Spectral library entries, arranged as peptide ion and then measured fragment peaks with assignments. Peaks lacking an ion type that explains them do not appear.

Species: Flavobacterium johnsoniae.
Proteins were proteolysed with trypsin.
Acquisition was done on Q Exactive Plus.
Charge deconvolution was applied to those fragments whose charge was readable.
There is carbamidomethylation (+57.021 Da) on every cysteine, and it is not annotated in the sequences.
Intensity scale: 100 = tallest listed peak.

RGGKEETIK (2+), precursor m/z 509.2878
84.081: 3 [immonium K-NH3] / 86.097: 3 [immonium L/I] / 129.102: 6 [y1-H2O] / 130.086: 4 [y1-NH3] / 147.113: 9 [y1] / 260.197: 2 [y2] / 361.244: 2 [y3] / 490.282: 1 [y4]
528.290: 2 [b5] / 657.331: 5 [b6] / 730.384: 2 [a7] / 740.368: 8 [b7-H2O] / 758.378: 7 [b7] / 843.467: 16 [a8] / 853.452: 4 [b8-H2O] / 871.463: 10 [b8]
1017.568: 100 [precursor]
Reliability: secure

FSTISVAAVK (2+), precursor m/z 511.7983
72.082: 23 [immonium V] / 74.061: 8 [immonium T] / 84.081: 37 [immonium K-NH3] / 86.097: 85 [immonium L/I] / 120.081: 100 [immonium F] / 129.102: 47 [y1-H2O] / 130.086: 14 [y1-NH3] / 143.118: 12 [VA-CO internal]
147.113: 30 [y1] / 171.113: 5 [VA internal] / 187.144: 19 [TI-CO internal] / 197.128: 25 [TI-H2O internal] / 207.113: 26 [a2] / 215.138: 27 [TI internal] / 217.097: 6 [b2-H2O] / 235.107: 13 [b2]
246.181: 7 [y2] / 317.218: 7 [y3] / 318.144: 10 [b3-H2O] / 385.741: 11 [y8-H2O 2+] / 388.258: 5 [y4] / 487.325: 3 [y5] / 574.356: 29 [y6] / 687.434: 12 [y7]
788.483: 21 [y8] / 875.521: 7 [y9]
Reliability: secure

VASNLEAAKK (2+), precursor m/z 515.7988
72.081: 81 [immonium V] / 84.081: 15 [immonium K-NH3] / 86.097: 21 [immonium L/I] / 129.102: 24 [y1-H2O] / 130.086: 11 [y1-NH3] / 143.118: 70 [a2] / 147.112: 27 [y1] / 171.112: 52 [b2]
202.082: 9 [SN internal] / 275.206: 6 [y2] / 346.245: 6 [y3] / 386.201: 6 [ASNL internal] / 417.279: 8 [y4] / 457.260: 12 [y9-H2O 2+] / 506.796: 4 [precursor-H2O 2+] / 546.323: 15 [y5]
659.405: 7 [y6] / 773.450: 18 [y7] / 843.461: 4 [y8-NH3] / 860.482: 100 [y8] / 914.499: 4 [y9-NH3] / 931.523: 70 [y9]
Reliability: secure